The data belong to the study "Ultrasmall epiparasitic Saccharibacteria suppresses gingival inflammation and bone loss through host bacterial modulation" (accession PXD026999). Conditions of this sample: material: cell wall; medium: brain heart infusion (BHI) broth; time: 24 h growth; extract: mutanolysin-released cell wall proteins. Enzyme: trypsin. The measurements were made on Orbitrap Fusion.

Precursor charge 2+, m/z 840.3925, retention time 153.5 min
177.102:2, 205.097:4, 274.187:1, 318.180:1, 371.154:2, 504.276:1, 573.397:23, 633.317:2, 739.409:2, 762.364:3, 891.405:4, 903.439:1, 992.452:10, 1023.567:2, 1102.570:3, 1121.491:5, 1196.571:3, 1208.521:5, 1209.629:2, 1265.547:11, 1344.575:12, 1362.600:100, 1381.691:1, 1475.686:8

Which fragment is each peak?
y2 +VR	274.187
y4 +TE	504.276
y5 +E	633.317
y6 +E	762.364
y7 +E	891.405
y8 +T	992.452
y9 +E	1121.491
y10 +S	1208.521
y11 +G	1265.547
y12 +P	1362.600
y13 +L	1475.686
b2 +GF	205.097
b3 +L	318.180
y12-H2O	1344.575
a2	177.102
int PGSE	371.154

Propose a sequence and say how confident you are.
GFLPGSETEEETEVR
Estimated probability: 99%

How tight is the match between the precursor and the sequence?
By calculation the m/z is 840.3916, which means an error of +1.1 ppm.

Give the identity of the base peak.
m/z 1362.600 is labelled y12, which refers to the last 12 residues (PGSETEEETEVR), charge 1+.